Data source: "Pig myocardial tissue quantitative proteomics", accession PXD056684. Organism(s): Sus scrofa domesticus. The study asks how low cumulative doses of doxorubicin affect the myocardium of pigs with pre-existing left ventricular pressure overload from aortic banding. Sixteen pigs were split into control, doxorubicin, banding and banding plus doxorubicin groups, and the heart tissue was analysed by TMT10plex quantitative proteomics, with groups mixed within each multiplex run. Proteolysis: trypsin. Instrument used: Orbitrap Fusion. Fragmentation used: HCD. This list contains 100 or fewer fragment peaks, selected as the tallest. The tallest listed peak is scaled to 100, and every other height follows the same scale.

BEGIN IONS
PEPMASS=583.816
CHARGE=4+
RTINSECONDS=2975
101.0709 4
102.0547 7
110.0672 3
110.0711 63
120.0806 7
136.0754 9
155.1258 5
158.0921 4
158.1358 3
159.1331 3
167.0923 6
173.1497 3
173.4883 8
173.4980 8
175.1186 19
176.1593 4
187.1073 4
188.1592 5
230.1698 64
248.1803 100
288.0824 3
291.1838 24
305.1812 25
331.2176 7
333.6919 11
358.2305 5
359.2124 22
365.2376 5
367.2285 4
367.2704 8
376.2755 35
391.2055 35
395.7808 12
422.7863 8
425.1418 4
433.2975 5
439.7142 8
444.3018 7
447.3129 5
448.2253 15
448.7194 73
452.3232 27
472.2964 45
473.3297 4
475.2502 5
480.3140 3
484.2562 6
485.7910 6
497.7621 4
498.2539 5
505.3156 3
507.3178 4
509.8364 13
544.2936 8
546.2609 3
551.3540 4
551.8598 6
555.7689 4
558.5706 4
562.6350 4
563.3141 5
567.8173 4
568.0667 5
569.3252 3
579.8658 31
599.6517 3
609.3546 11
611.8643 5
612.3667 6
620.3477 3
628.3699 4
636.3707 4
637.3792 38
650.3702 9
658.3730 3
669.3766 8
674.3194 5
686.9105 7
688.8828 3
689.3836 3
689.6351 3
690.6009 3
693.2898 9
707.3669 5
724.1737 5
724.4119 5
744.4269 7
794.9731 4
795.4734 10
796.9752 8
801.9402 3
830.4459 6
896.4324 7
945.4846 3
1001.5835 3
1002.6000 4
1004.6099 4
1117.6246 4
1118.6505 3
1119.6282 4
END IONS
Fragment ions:
376.2755 y1 +K(+229.16)
367.2704 y2 2+ +K(+229.16)
395.7808 y3 2+ +G
452.3232 y4 2+ +L
509.8364 y5 2+ +D
611.8643 y7 2+ +GM(+15.99)
669.3766 y8 2+ +D
359.2124 b1 +(+229.16)-E
472.2964 b2 +I
609.3546 b3 +H
305.1812 b3 2+
333.6919 b4 2+ +G
391.2055 b5 2+ +N(+0.98)
896.4324 b6 +D
448.7194 b6 2+
498.2539 b7 2+ +V
555.7689 b8 2+ +D
579.8658 y7-CH4SO 2+
637.3792 y8-CH4SO 2+
439.7142 b6-H2O 2+
331.2176 a1
444.3018 a2
567.8173 precursor-CH4SO 4+
288.0824 int GN(+0.98)D
425.1418 int HGN(+0.98)D
102.0547 immonium E
110.0711 immonium H
230.1698 intact tag
568.0667 precursor-CH4SO 4+ isotope
612.3667 y7 2+ isotope
Sequence: (+229.16)-EIHGN(+0.98)DVDGM(+15.99)DLGK(+229.16)K(+229.16) (prob. 99%)
Molecular formula: C91[13C]12H169N22[15N]3O33S
Cleavages seen: 13 of 14
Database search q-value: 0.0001
Observed mass: 2331.235 Da